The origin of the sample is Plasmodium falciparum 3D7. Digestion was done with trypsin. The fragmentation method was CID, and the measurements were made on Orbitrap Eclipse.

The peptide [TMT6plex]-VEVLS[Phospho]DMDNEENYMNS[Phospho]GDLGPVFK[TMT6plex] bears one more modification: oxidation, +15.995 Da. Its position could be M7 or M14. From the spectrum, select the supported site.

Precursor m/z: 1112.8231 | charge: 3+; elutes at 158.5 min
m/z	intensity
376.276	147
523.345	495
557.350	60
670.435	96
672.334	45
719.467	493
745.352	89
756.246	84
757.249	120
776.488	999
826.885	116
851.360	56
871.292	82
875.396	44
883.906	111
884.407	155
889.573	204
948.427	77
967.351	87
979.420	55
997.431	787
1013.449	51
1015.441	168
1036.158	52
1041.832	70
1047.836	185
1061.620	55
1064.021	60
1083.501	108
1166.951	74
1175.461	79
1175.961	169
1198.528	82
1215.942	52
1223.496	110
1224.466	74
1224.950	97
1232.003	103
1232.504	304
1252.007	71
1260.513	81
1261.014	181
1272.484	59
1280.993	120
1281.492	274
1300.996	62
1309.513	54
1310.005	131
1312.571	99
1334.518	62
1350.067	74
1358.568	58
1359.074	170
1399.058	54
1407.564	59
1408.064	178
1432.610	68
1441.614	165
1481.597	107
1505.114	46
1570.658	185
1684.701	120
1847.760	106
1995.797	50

Compatible with b10 at 1441.614, b11 at 1570.658 and b12 at 1684.701: M14. Not compatible: M7. M14 is the site: [TMT6plex]-VEVLS[Phospho]DMDNEENYM[Oxidation]NS[Phospho]GDLGPVFK[TMT6plex].

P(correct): 0.98
Annotated peaks:
- 376.276: y1
- 523.345: y2
- 557.350: b3
- 670.435: b4
- 719.467: y4
- 745.352: y11++
- 776.488: y5
- 826.885: y12++
- 875.396: y13-NH3++
- 883.906: y13++
- 884.407: y13++ M+1
- 889.573: y6
- 948.427: y14++
- 1061.620: y8
- 1083.501: b7
- 1198.528: b8
- 1312.571: b9
- 1441.614: b10
- 1570.658: b11
- 1684.701: b12
- 1847.760: b13